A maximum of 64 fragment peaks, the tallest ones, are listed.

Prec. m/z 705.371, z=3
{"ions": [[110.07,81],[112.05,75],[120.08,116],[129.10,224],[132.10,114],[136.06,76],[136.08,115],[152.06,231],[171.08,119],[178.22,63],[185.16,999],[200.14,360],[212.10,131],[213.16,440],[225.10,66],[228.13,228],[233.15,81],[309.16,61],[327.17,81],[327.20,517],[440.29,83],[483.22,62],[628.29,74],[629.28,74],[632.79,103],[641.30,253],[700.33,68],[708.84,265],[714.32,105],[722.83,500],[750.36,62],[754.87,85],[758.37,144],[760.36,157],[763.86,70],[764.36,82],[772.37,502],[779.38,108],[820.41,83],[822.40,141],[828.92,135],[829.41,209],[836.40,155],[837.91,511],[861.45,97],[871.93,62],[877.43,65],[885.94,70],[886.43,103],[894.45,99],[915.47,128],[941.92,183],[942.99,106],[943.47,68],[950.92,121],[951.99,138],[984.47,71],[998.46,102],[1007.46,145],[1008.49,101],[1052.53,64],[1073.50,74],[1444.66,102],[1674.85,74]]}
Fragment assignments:
* 110.07 = imm. H
* 120.08 = imm. F
* 132.10 = y1
* 136.08 = imm. Y
* 185.16 = a2
* 213.16 = b2
* 327.20 = b3
* 440.29 = b4
* 760.36 = y6
* 828.92 = y14-H2O++
* 829.41 = y14-NH3++
* 837.91 = y14++
* 861.45 = b8-H2O
* 885.94 = y15-NH3++
* 894.45 = y15++
Proposed peptides: {"VINLPNNNTKFVHDNYVI": "fairly confident"}
Modifications: none; Formula: C96H148N26O28; Cleavages seen: 5 of 17; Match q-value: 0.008; Species: Homo sapiens; Observed mass: 2113.091 Da; Order not fixed by the main ion series: V1-I2, P5-V12, H13-V17

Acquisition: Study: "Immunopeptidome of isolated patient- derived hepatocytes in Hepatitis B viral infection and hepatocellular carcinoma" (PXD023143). Species sampled: Homo sapiens. Experimental condition: extract: HLA-I bound peptides (immunoprecipitation). Data were acquired on peptides that had not been treated with a protease. The spectra come from Orbitrap Fusion Lumos, and fragmentation was by HCD.